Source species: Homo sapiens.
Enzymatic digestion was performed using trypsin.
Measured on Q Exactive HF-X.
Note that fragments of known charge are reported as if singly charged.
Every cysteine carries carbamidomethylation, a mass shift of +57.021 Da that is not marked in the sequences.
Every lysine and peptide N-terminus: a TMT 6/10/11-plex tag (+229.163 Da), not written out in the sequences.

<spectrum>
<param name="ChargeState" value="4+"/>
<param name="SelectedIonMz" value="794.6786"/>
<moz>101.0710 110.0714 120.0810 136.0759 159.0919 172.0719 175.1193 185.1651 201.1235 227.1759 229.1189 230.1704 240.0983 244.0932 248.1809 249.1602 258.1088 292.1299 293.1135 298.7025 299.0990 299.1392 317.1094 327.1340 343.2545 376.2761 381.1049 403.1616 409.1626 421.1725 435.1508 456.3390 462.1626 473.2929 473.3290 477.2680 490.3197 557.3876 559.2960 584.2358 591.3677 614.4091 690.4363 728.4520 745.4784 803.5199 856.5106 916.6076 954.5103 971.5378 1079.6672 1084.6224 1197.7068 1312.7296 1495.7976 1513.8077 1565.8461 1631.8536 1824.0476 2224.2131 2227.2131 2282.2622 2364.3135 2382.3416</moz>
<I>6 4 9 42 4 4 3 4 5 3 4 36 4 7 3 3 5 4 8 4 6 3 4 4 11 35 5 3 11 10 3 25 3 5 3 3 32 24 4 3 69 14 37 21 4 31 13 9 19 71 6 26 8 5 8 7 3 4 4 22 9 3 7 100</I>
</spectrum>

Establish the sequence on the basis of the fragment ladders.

From precursor m/z 794.6786 and charge 4+, the neutral mass comes to 3174.685 Da.

The y ladder begins at 19.018 (water plus a proton) and is read from the C-terminus:
y1 376.2761: +357.2583 = K(+229.16)
y2 490.3197: +114.0436 = N
y3 591.3677: +101.0480 = T
y4 690.4363: +99.0686 = V
y5 803.5199: +113.0836 = L/I
y6 916.6076: +113.0877 = L/I
y7 1079.6672: +163.0596 = Y
Difference between MH+ and the last y ion: 2096.03 = residues left unassigned

b ions: N-terminus first, starting mass one proton (1.007):
b1 343.2545: +342.2472 = L/I with the terminal +229.16
b2 456.3390: +113.0845 = L/I
b3 557.3876: +101.0486 = T
b4 614.4091: +57.0215 = G
b5 728.4520: +114.0429 = N
b6 856.5106: +128.0586 = Q
b7 971.5378: +115.0272 = D
b8 1084.6224: +113.0846 = L/I
b9 1197.7068: +113.0844 = L/I
b10 1312.7296: +115.0228 = D
b12 1513.8077: +201.0781 = tentatively N + S, order unknown

The complement of y 1079.6672 lies 583.22 from b 1513.8077: residues left unassigned

Sequence with mass gaps: LLTGNQDLLD<gap 201.0781><gap 583.22>YLLVTNK. L stands for leucine or isoleucine, which have the same mass.

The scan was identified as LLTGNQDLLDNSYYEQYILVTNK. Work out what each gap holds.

NS accounts for the 201.0781 gap (calc. 201.075).
YYEQ accounts for the 583.22 gap (calc. 583.228).
Its calculated mass is 3174.685 Da, and the precursor gives 3174.685.

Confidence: very high, 99%
Fragment ions: 376.2761 y1 +K, 490.3197 y2 +N, 591.3677 y3 +T, 690.4363 y4 +V, 803.5199 y5 +L, 916.6076 y6 +I, 1079.6672 y7 +Y, 343.2545 b1 +L, 456.3390 b2 +L, 557.3876 b3 +T, 614.4091 b4 +G, 728.4520 b5 +N, 856.5106 b6 +Q, 971.5378 b7 +D, 1084.6224 b8 +L, 1197.7068 b9 +L, 1312.7296 b10 +D, 1513.8077 b12 +NS, 473.2929 y2-NH3, 954.5103 b7-NH3, 1495.7976 b12-H2O, 172.0719 internal GN, 201.1235 internal VT, 227.1759 internal LL, 229.1189 internal DL, 240.0983 internal EQ-H2O, 244.0932 internal QD, 258.1088 internal EQ, 292.1299 internal QY, 293.1135 internal YE, 299.0990 internal DNS-H2O, 299.1392 internal YY-CO, 317.1094 internal DNS, 327.1340 internal YY, 403.1616 internal YEQ-H2O, 421.1725 internal YEQ, 584.2358 internal YYEQ, 101.0710 immonium Q, 136.0759 immonium Y, 230.1704 cleaved tag